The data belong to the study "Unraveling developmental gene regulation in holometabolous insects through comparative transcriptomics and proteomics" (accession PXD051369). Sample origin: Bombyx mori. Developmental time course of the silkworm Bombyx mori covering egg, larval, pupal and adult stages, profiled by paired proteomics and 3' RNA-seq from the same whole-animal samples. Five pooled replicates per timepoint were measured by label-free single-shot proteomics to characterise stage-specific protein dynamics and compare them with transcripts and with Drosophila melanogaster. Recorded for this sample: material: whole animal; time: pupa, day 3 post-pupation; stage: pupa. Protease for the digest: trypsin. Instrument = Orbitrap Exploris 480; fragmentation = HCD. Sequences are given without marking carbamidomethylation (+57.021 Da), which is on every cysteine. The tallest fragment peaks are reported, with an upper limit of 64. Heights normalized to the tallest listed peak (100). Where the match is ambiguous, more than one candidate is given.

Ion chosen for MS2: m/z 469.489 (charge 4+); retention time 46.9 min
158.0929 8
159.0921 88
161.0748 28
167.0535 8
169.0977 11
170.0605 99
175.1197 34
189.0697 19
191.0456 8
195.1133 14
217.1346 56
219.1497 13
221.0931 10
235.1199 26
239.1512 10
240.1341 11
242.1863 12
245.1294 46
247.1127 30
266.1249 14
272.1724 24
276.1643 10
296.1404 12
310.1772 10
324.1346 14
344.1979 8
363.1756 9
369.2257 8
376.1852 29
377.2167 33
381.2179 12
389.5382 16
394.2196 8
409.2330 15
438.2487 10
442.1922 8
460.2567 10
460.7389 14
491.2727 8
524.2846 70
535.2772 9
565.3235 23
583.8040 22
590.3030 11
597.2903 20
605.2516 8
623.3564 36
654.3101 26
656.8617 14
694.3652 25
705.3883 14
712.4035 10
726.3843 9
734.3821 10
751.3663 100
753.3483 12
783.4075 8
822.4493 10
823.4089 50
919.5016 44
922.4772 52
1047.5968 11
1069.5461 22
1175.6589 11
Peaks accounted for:
175.1197 → y1 +R
276.1643 → y2 +T
377.2167 → y3 +T
524.2846 → y4 +F
623.3564 → y5 +V
822.4493 → y7 +AQ
919.5016 → y8 +P
460.2567 → y8++
1047.5968 → y9 +K
1175.6589 → y10 +Q
656.8617 → y11++ +H
438.2487 → y11+++
705.3883 → y12++ +P
221.0931 → b2 +YG
158.0929 → y1-NH3
734.3821 → y6-NH3
394.2196 → HQK internal
491.2727 → PHQK internal
Leading candidate: YGMNPHQKPAQVFTTR
Certainty: 99%
Modifications: none | Molecular formula: C83H127N25O23S | Theoretical neutral mass: 1873.9257 Da | Intensity explained: 25% | Protein: Bifunctional purine biosynthesis protein ATIC (A0A8R2HNV9) | Protein's organism: Bombyx mori
Likely interfering peptide: LKPFVEEGVHPR (3+, m/z 469.93): b2 242.1863, y2 272.1724, y3 409.2330, y5 565.3235, y6 694.3652, y7 823.4089, y8 922.4772, y9 1069.5461